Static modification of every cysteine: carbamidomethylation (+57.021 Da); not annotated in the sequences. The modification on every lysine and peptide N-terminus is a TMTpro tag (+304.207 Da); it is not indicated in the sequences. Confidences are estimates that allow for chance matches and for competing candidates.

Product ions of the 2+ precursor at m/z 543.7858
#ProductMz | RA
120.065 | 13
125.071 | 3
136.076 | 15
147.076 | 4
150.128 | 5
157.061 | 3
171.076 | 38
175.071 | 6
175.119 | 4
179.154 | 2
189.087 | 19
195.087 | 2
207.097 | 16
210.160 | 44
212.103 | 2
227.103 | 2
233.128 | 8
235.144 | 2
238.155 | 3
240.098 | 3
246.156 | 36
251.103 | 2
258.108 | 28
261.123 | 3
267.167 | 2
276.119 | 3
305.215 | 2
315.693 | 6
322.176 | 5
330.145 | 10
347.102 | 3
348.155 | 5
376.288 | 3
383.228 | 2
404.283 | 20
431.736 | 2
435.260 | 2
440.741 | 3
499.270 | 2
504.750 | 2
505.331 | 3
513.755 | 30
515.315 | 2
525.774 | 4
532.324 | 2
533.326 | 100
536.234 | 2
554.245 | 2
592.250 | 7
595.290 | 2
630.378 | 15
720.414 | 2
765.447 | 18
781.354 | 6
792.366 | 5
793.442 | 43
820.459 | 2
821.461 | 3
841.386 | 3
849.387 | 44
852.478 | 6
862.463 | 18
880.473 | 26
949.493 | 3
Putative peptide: VEPYSST
Confidence in the match: high, 99%
Elemental formula: C42[13C]7H76N8[15N]2O17; Monoisotopic mass: 1085.5565 Da; Precursor mass error: +0.5 ppm; Share of listed intensity explained: 55%; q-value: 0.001; Protein: Neural cell adhesion molecule 1 (Ncam1, P13595); Precursor neutral mass: 1085.557 Da; Stretches of unproven order: none
What each peak is:
b2	533.326
b4	793.442
b5	880.473
b1	404.283
y2-H2O	189.087
b5-H2O	862.463
a4	765.447
y2	207.097
b3	630.378
immonium Y	136.076
y1	120.065
PYS-H2O internal	330.145
PY-CO internal	233.128
SS internal	175.071
a5	852.478
PYS internal	348.155
SS-CO internal	147.076
PY internal	261.123
a2	505.331
y3-H2O	276.119
a1	376.288
SS-H2O internal	157.061
b6-H2O	949.493
b2-H2O	515.315
EP internal	227.103
whole tag	305.215
YS internal	251.103
y5	554.245
y5-H2O	536.234

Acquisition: The analysed material came from Mus musculus. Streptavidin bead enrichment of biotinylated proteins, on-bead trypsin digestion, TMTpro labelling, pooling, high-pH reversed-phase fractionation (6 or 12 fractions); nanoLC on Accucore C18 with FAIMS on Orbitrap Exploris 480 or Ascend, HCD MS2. The sample: extract: streptavidin-enriched biotinylated proteins; fraction: fraction 2. The digesting enzyme was trypsin. Method used for fragmentation: HCD.